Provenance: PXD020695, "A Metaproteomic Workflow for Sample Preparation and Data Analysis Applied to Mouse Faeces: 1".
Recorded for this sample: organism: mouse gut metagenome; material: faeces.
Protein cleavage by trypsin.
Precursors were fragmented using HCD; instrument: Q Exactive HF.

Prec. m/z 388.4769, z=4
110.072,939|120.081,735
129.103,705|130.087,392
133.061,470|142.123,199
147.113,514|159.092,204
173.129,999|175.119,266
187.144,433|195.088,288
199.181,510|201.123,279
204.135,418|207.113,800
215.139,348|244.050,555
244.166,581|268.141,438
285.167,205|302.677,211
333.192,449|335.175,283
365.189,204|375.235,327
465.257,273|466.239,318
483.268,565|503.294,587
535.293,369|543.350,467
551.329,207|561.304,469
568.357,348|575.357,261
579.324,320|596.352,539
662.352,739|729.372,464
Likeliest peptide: QRPTLIIGHTVMGK
Probability correct: 99%
Modifications: none | Molecular formula: C68H119N21O18S | Calculated monoisotopic mass: 1549.8763 Da | Backbone bonds with an ion: 8 of 13 | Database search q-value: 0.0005 | Measured neutral mass: 1549.878 Da
Annotated peaks: y1 +K at 147.11 | y2 +G at 204.14 | y3 +M at 335.18 | y5 +TV at 535.29 | y7 +GH at 729.37 | y7++ at 365.19 | b2 +QR at 285.17 | b4 +PT at 483.27 | b5 +L at 596.35 | y1-H2O at 129.10 | y1-NH3 at 130.09 | b2-NH3 at 268.14 | b4-H2O at 465.26 | b4-NH3 at 466.24 | b5-NH3 at 579.32 | a5 at 568.36 | imm(H) at 110.07